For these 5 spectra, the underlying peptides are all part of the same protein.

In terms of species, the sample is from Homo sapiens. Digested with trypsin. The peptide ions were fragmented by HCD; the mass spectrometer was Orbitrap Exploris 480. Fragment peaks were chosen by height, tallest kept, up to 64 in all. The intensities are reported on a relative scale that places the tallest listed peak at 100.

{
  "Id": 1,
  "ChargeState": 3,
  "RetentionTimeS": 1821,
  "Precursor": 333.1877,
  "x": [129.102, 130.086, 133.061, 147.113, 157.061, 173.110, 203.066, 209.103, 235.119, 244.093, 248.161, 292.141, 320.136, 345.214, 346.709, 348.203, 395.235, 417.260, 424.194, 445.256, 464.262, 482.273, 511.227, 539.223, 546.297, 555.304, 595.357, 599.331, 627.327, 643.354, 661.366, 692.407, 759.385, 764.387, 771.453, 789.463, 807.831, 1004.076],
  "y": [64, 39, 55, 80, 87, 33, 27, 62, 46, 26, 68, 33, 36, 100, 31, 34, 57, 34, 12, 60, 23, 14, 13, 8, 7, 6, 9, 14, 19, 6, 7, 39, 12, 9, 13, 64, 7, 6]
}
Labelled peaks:
147.113: y1
248.161: y2
345.214: y3
173.110: y3++
482.273: y4
595.357: y5
692.407: y6
346.709: y6++
789.463: y7
395.235: y7++
209.103: b2
129.102: y1-H2O
130.086: y1-NH3
464.262: y4-H2O
771.453: y7-H2O
235.119: int. HP
348.203: int. PIH
445.256: int. HPPI
643.354: int. PPIHPT
Putative peptide: AHPPIHPTK - 90%

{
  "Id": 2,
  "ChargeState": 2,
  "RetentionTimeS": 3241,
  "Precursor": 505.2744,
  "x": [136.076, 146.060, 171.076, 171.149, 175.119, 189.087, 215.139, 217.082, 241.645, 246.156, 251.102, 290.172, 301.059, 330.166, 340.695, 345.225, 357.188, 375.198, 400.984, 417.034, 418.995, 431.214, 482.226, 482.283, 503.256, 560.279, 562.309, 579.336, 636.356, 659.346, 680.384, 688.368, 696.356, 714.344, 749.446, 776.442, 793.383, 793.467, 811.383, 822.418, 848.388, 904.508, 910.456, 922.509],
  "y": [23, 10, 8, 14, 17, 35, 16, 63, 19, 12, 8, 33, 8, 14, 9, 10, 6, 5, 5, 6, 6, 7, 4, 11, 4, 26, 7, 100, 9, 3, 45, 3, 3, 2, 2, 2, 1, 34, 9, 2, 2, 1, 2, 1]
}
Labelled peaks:
175.119: y1
345.225: y3
482.283: y4
241.645: y4++
579.336: y5
290.172: y5++
680.384: y6
340.695: y6++
793.467: y7
922.509: y8
217.082: b2
330.166: b3
431.214: b4
562.309: y5-NH3
776.442: y7-NH3
904.508: y8-H2O
189.087: a2
215.139: int. IT
Putative peptide: SEITPHAVR - 99%

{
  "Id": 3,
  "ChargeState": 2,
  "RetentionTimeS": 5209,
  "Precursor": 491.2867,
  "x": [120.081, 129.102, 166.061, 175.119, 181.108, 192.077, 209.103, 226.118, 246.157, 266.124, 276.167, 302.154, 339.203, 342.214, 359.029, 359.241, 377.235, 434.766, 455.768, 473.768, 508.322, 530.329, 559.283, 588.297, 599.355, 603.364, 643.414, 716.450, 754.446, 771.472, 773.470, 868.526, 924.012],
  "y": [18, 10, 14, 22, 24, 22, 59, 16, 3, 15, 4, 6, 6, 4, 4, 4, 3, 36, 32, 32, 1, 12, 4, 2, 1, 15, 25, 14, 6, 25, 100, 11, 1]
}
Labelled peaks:
175.119: y1
246.157: y2
359.241: y3
603.364: y5
716.450: y6
773.470: y7
455.768: y8++
209.103: b2
266.124: b3
342.214: y3-NH3
181.108: a2
302.154: int. GLM
Putative peptide: AHGLMILAR - 99%

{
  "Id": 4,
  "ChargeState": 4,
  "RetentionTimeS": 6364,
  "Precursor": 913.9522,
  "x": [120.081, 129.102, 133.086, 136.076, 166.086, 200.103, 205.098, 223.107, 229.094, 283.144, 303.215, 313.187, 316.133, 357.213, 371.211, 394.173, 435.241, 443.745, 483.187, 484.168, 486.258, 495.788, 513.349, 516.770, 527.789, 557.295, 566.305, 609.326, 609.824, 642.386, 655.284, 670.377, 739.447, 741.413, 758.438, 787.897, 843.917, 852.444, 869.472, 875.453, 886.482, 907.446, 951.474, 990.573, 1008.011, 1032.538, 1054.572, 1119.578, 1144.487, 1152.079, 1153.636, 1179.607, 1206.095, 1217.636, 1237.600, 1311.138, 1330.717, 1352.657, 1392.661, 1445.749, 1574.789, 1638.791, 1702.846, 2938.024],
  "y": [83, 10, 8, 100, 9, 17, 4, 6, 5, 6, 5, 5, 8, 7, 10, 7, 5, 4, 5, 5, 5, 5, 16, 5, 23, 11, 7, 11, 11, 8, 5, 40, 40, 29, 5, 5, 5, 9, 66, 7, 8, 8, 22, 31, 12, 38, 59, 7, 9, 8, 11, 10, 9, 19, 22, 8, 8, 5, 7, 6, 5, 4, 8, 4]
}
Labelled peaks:
303.215: y2
513.349: y4
642.386: y5
739.447: y6
886.482: y7
443.745: y7++
1054.572: y9
527.789: y9++
1217.636: y10
609.326: y10++
1330.717: y11
1445.749: y12
1574.789: y13
787.897: y13++
1702.846: y14
951.474: y16++
1008.011: y17++
1237.600: y22++
1311.138: y23++
1392.661: y24++
357.213: b3
486.258: b4
557.295: b5
670.377: b6
741.413: b7
371.211: b7++
869.472: b8
435.241: b8++
1032.538: b9
516.770: b9++
1179.607: b10
129.102: y1-H2O
313.187: y5-NH3++
990.573: y9-CH4SO
495.788: y9-CH4SO++
1153.636: y10-CH4SO
907.446: y15-NH3++
852.444: b8-NH3
200.103: int. AQ
205.098: int. FG
316.133: int. PAM[+15.9949]
483.187: int. YFGN[+0.9840]
120.081: immonium F
136.076: immonium Y
609.824: y10++ M+1
Putative peptide: KLDEALAQYFGN[+0.9840]GTELAQQEDIYPAM[+15.9949]PEPIRK - 85%; something unlisted - 15%

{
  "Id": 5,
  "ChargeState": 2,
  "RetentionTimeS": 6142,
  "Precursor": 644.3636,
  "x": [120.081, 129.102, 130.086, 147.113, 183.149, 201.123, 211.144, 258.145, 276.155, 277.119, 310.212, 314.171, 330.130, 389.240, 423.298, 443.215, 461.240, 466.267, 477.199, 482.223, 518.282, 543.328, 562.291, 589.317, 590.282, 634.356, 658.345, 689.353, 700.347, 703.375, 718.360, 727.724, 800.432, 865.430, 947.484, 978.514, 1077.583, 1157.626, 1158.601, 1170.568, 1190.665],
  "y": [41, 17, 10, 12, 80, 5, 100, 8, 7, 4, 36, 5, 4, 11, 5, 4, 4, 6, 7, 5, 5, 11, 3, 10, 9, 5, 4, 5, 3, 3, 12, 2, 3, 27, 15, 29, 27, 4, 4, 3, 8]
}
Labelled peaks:
147.113: y1
276.155: y2
389.240: y3
518.282: y4
589.317: y5
718.360: y6
865.430: y7
978.514: y8
1077.583: y9
1190.665: y10
211.144: b2
310.212: b3
423.298: b4
129.102: y1-H2O
130.086: y1-NH3
258.145: y2-H2O
700.347: y6-H2O
183.149: a2
277.119: int. FE
314.171: int. AEI
330.130: int. EAE
443.215: int. EAEI
461.240: int. LFEA
477.199: int. FEAE
120.081: immonium F
Putative peptide: PLVLFEAEIEK - 99%

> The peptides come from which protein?
DNA topoisomerase 3-alpha (TOP3A, Q13472).

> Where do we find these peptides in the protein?
PLVLFEAEIEK (110-120), SEITPHAVR (179-187), AHPPIHPTK (413-421), AHGLMILAR (467-475), KLDEALAQYFGNGTELAQQEDIYPAMPEPIRK (626-657).

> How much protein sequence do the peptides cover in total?
70 of 1001 residues (7%).